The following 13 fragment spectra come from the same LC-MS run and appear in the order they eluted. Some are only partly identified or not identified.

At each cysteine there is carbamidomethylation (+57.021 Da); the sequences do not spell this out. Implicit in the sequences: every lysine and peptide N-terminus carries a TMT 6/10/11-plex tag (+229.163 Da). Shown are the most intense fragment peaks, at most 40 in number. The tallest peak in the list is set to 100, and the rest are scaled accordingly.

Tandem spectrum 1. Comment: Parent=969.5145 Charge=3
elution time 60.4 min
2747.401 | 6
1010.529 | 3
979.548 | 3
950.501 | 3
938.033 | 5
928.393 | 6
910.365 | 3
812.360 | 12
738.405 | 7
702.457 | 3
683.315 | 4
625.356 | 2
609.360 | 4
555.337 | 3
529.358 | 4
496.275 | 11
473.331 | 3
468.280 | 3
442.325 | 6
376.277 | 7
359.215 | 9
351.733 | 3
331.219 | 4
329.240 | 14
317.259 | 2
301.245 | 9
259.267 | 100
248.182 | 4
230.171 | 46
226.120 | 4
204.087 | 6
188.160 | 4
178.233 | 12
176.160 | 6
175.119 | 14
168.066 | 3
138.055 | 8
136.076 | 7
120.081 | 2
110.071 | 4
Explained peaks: 230.17 whole tag, 175.12 y1, 496.28 b2, 359.22 b1, 136.08 Imm-Y, 738.41 b4, 110.07 Imm-H, 331.22 a1, 609.36 b3, 468.28 a2, 979.55 b6, 120.08 Imm-F
Peptide call: EHIELQFATYNTEAEKRPDR picked at isotope +1 (probable, 90%)
Modifications: only the fixed ones | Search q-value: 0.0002 | Species: Bacillus subtilis | Order not shown by the fragments: L5-Q6, F7-D19

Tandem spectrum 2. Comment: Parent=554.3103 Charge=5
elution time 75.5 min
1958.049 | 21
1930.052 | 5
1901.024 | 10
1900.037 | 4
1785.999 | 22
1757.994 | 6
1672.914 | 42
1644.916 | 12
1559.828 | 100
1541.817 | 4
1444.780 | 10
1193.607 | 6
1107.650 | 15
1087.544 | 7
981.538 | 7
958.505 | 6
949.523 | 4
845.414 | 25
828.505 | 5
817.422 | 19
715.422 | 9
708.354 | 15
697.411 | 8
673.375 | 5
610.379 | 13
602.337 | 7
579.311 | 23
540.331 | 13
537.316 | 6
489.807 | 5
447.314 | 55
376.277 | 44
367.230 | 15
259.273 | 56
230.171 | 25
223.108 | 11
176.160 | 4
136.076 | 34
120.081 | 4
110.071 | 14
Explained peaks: 1559.83 b9, 447.31 y2, 376.28 y1, 1672.91 b10, 136.08 Imm-Y, 845.41 b5, 230.17 whole tag, 579.31 b3, 1786.00 b11, 1958.05 b13, 817.42 a5, 708.35 b4, 367.23 b1, 110.07 Imm-H, 610.38 y3, 1644.92 a10, 1901.02 b12, 715.42 internal LEKD, 697.41 y4, 1087.54 b7, 602.34 internal EKD, 1757.99 a11, 958.51 b6, 1930.05 a13, 1541.82 b9-H2O
Peptide call: HPDEHLEKDLLN[+0.9840]GLSYAK (probable, 85%); or none of these (outside chance, 15%)
Modifications: deamidation on N12 | Precursor error: -0.3 ppm | Species: Bacillus subtilis | Order not shown by the fragments: P2-D3, K8-D9

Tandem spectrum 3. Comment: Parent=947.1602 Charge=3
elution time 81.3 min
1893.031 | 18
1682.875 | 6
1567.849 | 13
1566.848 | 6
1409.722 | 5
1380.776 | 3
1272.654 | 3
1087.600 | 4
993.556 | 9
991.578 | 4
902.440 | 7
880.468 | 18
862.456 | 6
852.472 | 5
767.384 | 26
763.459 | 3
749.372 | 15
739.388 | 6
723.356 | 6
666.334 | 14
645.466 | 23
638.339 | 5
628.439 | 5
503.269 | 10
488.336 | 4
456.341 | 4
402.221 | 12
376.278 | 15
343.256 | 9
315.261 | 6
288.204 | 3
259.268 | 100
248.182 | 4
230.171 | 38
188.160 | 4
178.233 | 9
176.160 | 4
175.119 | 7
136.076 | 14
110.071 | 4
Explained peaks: 230.17 whole tag, 767.38 b5, 645.47 y3, 880.47 b6, 376.28 y1, 749.37 b5-H2O, 136.08 Imm-Y, 666.33 b4, 1567.85 y11 13C, 402.22 b2, 503.27 b3, 993.56 b7, 739.39 a5, 862.46 b6-H2O, 1566.85 y11, 852.47 a6, 628.44 y3-NH3, 638.34 a4, 1087.60 y7-NH3, 1380.78 y9
Peptide call: GDTYTIIYN[+0.9840]GELYNTEDLRK picked at isotope +2 (probable, 90%)
Modifications: deamidation on N9 | Species: Bacillus subtilis | Order not shown by the fragments: G1-D2, Y8-N9, G10-E11, L12-D17, L18-R19

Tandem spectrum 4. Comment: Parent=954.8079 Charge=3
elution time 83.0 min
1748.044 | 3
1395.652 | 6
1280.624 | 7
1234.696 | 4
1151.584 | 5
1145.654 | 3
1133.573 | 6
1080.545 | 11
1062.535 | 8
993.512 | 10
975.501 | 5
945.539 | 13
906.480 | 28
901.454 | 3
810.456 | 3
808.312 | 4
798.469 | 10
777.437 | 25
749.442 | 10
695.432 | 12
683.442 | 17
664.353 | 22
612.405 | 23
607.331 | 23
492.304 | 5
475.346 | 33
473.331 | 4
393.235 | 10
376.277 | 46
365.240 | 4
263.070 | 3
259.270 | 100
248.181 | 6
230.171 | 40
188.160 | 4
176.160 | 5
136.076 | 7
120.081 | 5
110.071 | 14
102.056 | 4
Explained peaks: 376.28 y1, 230.17 whole tag, 475.35 y2, 906.48 b6, 777.44 b5, 607.33 b3, 612.41 y3, 664.35 b4, 683.44 y4, 110.07 Imm-H, 945.54 y6, 1080.55 b8, 993.51 b7, 749.44 a5, 798.47 y5, 393.24 b1, 1062.54 b8-H2O, 136.08 Imm-Y, 1280.62 b10, 1395.65 b11, 1133.57 b9-H2O, 975.50 b7-H2O, 492.30 b2, 1151.58 b9, 120.08 Imm-F, 102.06 Imm-E, 365.24 a1, 263.07 internal DM[+15.9949], 1145.65 y8
Peptide call: YVN[+0.9840]GLESSAEDM[+15.9949]SSSLFDAHVK picked at isotope +1 (probable, 90%)
Modifications: deamidation on N3 and oxidation on M12 | Species: Bacillus subtilis | Order not shown by the fragments: M12-S14, S15-L16

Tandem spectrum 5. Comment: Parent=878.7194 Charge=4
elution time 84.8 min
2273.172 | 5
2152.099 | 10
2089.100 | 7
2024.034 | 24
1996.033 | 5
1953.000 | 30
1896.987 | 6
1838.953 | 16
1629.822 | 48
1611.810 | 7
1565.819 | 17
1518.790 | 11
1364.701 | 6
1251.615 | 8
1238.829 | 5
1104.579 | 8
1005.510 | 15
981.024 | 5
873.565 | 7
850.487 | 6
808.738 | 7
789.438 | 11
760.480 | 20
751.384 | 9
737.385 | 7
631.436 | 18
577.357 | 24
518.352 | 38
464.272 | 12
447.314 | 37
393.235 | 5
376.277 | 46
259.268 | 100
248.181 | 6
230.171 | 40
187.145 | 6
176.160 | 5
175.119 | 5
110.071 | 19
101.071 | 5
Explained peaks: 1629.82 b12, 376.28 y1, 230.17 whole tag, 518.35 y3, 447.31 y2, 577.36 b3, 760.48 y5, 110.07 Imm-H, 631.44 y4, 1565.82 b12-CH4SO, 1005.51 b7, 464.27 b2, 789.44 b5, 751.38 b11++, 1251.62 b9, 1104.58 b8, 2089.10 b18-CH4SO, 873.57 y6, 1611.81 b12-H2O, 1364.70 b10, 1896.99 b15, 101.07 Imm-Q, 393.24 b1
Peptide call: YALPN[+0.9840]SEVM[+15.9949]IHQPLGGAQGQATEIEIAAK (probable, 95%)
Modifications: deamidation on N5 and oxidation on M9 | Precursor error: +1.4 ppm | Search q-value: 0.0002 | Species: Bacillus subtilis | Order not shown by the fragments: P4-N5, S6-E7, P13-G15, G16-E23

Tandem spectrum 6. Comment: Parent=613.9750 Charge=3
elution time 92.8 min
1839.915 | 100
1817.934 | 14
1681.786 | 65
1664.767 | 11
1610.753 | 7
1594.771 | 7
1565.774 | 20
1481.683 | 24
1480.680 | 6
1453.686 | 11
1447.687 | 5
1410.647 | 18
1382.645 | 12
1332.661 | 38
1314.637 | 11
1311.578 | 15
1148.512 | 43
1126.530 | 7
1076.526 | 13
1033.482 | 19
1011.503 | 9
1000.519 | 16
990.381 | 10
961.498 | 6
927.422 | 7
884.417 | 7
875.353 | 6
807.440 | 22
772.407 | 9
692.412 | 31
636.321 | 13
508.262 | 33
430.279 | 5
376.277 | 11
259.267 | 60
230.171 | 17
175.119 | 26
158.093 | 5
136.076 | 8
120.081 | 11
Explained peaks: 1839.92 parent, 1148.51 b7, 1332.66 y11, 508.26 b2, 692.41 y6, 175.12 y1, 1481.68 b10, 807.44 y7, 1033.48 b6, 1410.65 b9, 230.17 whole tag, 1311.58 b8, 636.32 b3, 1382.65 a9, 120.08 Imm-F, 1453.69 a10, 136.08 Imm-Y, 927.42 y8-NH3, 1594.77 b11, 1447.69 y12, 158.09 y1-NH3, 430.28 y4
Peptide call: YDQFIDDYVALAR with a sodium ion in place of a proton (+21.982 Da) (unlocalised) (probable, 90%)
Species: Bacillus subtilis

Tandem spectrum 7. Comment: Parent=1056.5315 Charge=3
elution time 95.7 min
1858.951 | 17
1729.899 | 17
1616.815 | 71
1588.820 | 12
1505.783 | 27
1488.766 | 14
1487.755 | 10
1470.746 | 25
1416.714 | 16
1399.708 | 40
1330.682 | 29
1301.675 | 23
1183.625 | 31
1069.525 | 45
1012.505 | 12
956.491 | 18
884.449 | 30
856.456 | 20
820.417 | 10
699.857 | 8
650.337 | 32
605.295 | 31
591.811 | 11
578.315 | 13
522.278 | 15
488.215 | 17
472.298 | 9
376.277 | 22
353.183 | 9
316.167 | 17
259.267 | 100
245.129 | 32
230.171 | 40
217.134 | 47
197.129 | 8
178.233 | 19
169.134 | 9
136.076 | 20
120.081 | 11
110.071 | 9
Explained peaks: 1069.53 b8, 230.17 whole tag, 650.34 b3, 605.30 y6, 884.45 b5, 136.08 Imm-Y, 856.46 a5, 316.17 internal PFA, 488.22 internal PFAGD, 1416.71 b11, 522.28 b2, 1488.77 b12 13C, 1012.51 b7, 591.81 b9++, 120.08 Imm-F, 1487.76 b12, 110.07 Imm-H, 699.86 b11-H2O++
Peptide call: YEQPHAGGLFSAQLETGGYQPVPFAGDV picked at isotope +3 (favoured, 75%); or YEQPHAGGLFSAQ[+0.9840]LETGGYQPVPFAGDV picked at isotope +2 (outside chance, 15%)
Deamidation and a 13C precursor both add about 1 Da.
Species: Bacillus subtilis

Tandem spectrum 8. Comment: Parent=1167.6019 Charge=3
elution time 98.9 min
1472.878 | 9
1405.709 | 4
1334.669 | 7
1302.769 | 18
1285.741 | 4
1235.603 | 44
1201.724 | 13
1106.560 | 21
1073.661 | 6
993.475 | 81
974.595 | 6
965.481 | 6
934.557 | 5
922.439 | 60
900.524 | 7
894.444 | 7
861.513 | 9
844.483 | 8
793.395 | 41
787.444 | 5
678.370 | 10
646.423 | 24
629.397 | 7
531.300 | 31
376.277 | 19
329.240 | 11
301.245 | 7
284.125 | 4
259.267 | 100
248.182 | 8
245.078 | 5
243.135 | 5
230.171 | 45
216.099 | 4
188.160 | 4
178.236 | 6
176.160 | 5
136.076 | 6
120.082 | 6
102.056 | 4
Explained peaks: 993.48 b7, 922.44 b6, 230.17 whole tag, 1235.60 b9, 793.40 b5, 531.30 b3, 646.42 y3, 1106.56 b8, 376.28 y1, 1302.77 y10, 1201.72 y9, 329.24 b1, 678.37 b4, 1472.88 y12, 861.51 y5, 844.48 y5-NH3, 301.25 a1, 894.44 a6, 1334.67 b10, 629.40 y3-NH3, 974.60 y6, 136.08 Imm-Y, 120.08 Imm-F, 1073.66 y7, 965.48 a7, 243.14 internal LE, 245.08 internal DE, 1285.74 y10-NH3, 102.06 Imm-E, 216.10 internal TN, 1405.71 b11
Peptide call: VSDFDEALEVANN[+0.9840]TEYGLTGAVITNNRK picked at isotope +1 (uncertain, 40%); or VSDFDEALEVAN[+0.9840]NTEYGLTGAVITNNRK picked at isotope +1 (uncertain, 40%); or VSDFDEALEVAN[+0.9840]N[+0.9840]TEYGLTGAVITNNRK (outside chance, 10%)
Deamidation and a 13C precursor both add about 1 Da.
Species: Bacillus subtilis

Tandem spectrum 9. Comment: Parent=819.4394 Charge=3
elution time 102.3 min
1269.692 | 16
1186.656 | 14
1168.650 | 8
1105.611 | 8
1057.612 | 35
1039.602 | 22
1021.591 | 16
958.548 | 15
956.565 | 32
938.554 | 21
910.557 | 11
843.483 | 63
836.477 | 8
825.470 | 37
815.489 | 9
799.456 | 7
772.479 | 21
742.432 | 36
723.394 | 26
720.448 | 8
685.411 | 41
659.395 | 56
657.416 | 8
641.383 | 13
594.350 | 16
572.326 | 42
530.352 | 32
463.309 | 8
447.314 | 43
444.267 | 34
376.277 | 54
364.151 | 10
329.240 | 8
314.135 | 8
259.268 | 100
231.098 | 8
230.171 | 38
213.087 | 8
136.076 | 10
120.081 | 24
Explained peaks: 843.48 b6, 659.40 y4-CH4SO, 376.28 y1, 447.31 y2, 572.33 b3, 685.41 b4, 230.17 whole tag, 825.47 b6-H2O, 742.43 b5, 1057.61 b8, 444.27 b2, 530.35 y3-CH4SO, 956.57 b7, 723.39 y4, 120.08 Imm-F, 1039.60 b8-H2O, 772.48 y5-CH4SO, 938.55 b7-H2O, 1269.69 b10-H2O, 594.35 y3, 958.55 y7-CH4SO, 1186.66 b9, 364.15 internal TFD, 815.49 a6, 836.48 y5, 657.42 a4, 1168.65 b9-H2O, 231.10 internal TE, 213.09 internal TE-H2O, 329.24 b1, 1105.61 y8-CH4SO
Peptide call: VN[+0.9840]QIGTLTETFDAIEM[+15.9949]AK (secure, 98%)
Modifications: deamidation on N2 and oxidation on M16 | Precursor error: +1.7 ppm | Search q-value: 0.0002 | Species: Bacillus subtilis | Order not shown by the fragments: T10-A13

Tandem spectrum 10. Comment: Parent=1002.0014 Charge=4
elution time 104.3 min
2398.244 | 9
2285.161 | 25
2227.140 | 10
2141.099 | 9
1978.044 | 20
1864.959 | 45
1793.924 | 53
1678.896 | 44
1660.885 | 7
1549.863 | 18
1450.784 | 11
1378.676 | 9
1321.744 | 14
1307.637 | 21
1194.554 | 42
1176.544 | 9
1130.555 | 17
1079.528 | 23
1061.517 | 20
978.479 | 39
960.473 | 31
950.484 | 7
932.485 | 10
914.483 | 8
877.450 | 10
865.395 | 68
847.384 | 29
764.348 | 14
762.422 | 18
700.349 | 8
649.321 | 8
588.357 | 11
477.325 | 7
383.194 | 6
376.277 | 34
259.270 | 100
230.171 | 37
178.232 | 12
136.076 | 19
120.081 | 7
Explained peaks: 865.40 b6, 1678.90 y10, 1194.55 b9, 978.48 b7, 230.17 whole tag, 376.28 y1, 960.47 b7-H2O, 847.38 b6-H2O, 1079.53 b8, 1307.64 b10, 1061.52 b8-H2O, 136.08 Imm-Y, 762.42 y4, 1549.86 y9, 1130.56 b9-CH4SO, 764.35 b5, 1321.74 y7, 1450.78 y8, 2227.14 y15, 932.49 y12++, 877.45 y5, 1176.54 b9-H2O, 1378.68 b11, 700.35 b5-CH4SO, 649.32 b4, 914.48 b7-CH4SO, 1660.89 y10-H2O, 950.48 a7
Peptide call: GM[+15.9949]SQDTITDLATEIGSYLANEVESKN[+0.9840]EQEK (secure, 98%)
Modifications: oxidation on M2 and deamidation on N26 | Precursor error: -6.6 ppm | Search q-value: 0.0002 | Species: Bacillus subtilis | Order not shown by the fragments: G1-Q4, T12-G15, S16-L18, A19-N20, S24-K25, E27-E29

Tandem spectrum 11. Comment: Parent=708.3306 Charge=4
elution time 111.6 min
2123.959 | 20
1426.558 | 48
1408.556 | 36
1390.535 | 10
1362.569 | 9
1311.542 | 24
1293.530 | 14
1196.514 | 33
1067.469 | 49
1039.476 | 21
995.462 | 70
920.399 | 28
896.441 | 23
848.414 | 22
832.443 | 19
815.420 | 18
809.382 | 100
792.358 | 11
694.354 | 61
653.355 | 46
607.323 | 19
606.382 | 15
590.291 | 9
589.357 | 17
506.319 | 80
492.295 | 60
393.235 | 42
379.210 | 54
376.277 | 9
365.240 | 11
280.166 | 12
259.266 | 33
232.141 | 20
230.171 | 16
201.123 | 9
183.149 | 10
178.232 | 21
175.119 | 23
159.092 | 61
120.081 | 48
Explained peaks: 809.38 y14-NH3++, 506.32 b2, 694.35 y6, 159.09 Imm-W, 492.30 y4, 379.21 y3, 1067.47 b6, 120.08 Imm-F, 1426.56 b9, 653.36 b3, 393.24 b1, 1408.56 b9-H2O, 1196.51 b7, 920.40 b5, 1311.54 b8, 175.12 y1, 1039.48 a6, 232.14 y2, 607.32 y5, 589.36 b3-CH4SO, 230.17 whole tag, 1293.53 b8-H2O, 365.24 a1, 590.29 y5-NH3, 1362.57 b9-CH4SO, 201.12 internal LS
Peptide call: YLM[+15.9949]QDFEDDPLSIWNSDIFGR + an aluminium ion in place of three protons (+23.958 Da) (site open) (probable, 90%)
Species: Bacillus subtilis

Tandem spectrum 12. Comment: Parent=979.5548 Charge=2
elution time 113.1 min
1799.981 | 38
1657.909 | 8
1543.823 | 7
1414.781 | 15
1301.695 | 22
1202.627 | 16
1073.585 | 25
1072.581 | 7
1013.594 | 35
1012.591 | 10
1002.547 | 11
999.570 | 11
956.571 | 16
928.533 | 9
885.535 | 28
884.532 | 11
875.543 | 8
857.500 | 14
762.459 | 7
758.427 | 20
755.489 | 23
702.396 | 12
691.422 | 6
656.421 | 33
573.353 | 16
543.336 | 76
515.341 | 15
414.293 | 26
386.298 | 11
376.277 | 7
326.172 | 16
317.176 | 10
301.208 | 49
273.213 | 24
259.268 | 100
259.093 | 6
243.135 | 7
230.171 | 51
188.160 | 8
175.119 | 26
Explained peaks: 543.34 b3, 230.17 whole tag, 301.21 b1, 1013.59 b8 13C, 656.42 b4, 885.54 b6 13C, 414.29 b2, 175.12 y1, 1073.59 y9 13C, 273.21 a1, 755.49 b5, 573.35 y4, 515.34 a3, 702.40 y5, 884.53 b6, 386.30 a2, 1012.59 b8, 243.14 internal LE, 1072.58 y9, 259.09 internal EE
Peptide call: ALEIVEAGIEEVWIR picked at isotope +2 (secure, 99%)
Modifications: only the fixed ones | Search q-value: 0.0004 | Species: Bacillus subtilis | Order not shown by the fragments: A7-G8, I9-E10, V12-I14

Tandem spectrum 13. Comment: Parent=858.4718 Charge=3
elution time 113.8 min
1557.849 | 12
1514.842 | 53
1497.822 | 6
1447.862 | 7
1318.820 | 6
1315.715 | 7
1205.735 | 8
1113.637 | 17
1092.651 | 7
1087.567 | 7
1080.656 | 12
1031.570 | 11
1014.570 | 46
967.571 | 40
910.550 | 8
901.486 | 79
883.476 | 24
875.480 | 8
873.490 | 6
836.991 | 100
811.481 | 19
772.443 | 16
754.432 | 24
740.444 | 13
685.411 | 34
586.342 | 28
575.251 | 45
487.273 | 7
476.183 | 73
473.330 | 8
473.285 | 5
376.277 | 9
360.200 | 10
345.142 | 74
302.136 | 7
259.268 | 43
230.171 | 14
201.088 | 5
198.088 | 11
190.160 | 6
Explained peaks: 901.49 b7, 1014.57 b8, 967.57 y11-CH4SO, 685.41 b5, 586.34 b4, 883.48 b7-H2O, 754.43 b6-H2O, 811.48 y9-CH4SO, 1113.64 b9, 772.44 b6, 230.17 whole tag, 740.44 y8-CH4SO, 1080.66 y12-CH4SO, 1031.57 y11, 360.20 y4, 910.55 y10-CH4SO, 875.48 y9, 487.27 b3, 873.49 a7, 473.29 y5
Peptide call: EAGVVSEIVADEIGVAAM[+15.9949]LLGAGR picked at isotope +1 (probable, 90%)
Modifications: oxidation on M18 | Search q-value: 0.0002 | Species: Bacillus subtilis | Order not shown by the fragments: E1-G3, A10-I13, G14-V15, A16-L19, G21-R24

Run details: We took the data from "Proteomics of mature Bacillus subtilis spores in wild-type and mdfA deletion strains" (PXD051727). The sample analysed here came from Bacillus subtilis PY79. Experimental condition: strain: PY79; material: mature spores; extract: high pH reversed-phase peptide fraction; fraction: 3. The digestion used trypsin. The instrument used was Orbitrap Fusion.